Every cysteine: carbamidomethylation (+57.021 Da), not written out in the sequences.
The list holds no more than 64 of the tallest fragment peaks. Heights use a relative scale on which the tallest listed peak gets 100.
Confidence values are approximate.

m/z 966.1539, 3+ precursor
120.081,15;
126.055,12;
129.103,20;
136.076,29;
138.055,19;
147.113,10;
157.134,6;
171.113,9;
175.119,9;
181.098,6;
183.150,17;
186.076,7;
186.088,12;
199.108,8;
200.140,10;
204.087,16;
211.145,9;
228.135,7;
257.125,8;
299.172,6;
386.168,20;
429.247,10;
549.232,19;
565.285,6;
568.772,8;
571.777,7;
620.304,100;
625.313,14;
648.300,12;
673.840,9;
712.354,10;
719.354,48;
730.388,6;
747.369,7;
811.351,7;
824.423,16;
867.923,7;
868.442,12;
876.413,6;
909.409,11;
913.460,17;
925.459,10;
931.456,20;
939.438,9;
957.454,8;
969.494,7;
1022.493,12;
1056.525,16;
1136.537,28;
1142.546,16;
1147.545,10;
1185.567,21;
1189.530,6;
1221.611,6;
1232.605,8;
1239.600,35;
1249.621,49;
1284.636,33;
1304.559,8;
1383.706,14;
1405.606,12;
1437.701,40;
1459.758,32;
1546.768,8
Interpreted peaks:
| m/z | ion |
|---|---|
| 147.113 | y1 |
| 429.247 | y4 |
| 1142.546 | y11 |
| 571.777 | y11++ |
| 1239.600 | y12 |
| 620.304 | y12++ |
| 1437.701 | y14 |
| 719.354 | y14++ |
| 824.423 | y16++ |
| 228.135 | b2 |
| 909.409 | b8 |
| 1022.493 | b9 |
| 1136.537 | b10 |
| 568.772 | b10++ |
| 1249.621 | b11 |
| 625.313 | b11++ |
| 673.840 | b12++ |
| 1459.758 | b13 |
| 730.388 | b13++ |
| 129.103 | y1-H2O |
| 1232.605 | b11-NH3 |
| 200.140 | a2 |
| 171.113 | internal PT-CO |
| 181.098 | internal PT-H2O |
| 183.150 | internal IP-CO |
| 186.088 | internal NA |
| 199.108 | internal PT |
| 211.145 | internal IP |
Candidates:
- NLSDVHQDLNIPIPTPPATSNNEPNAK, 0.90
Modified residues: none; Monoisotopic mass: 2895.4363 Da; Precursor error: +1.2 ppm; Intensity explained: 56%; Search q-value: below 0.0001; Residues whose order the peaks leave open: N1-L2, S3-D8, P14-T15, P17-E23, P24-A26

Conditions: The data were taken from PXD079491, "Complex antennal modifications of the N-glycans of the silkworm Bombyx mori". Taxonomy: Bombyx mori. Sample conditions: extract: HILIC glycopeptide enrichment, trypsin in-solution digest. The protease used was trypsin. Measured on Q Exactive HF (HCD).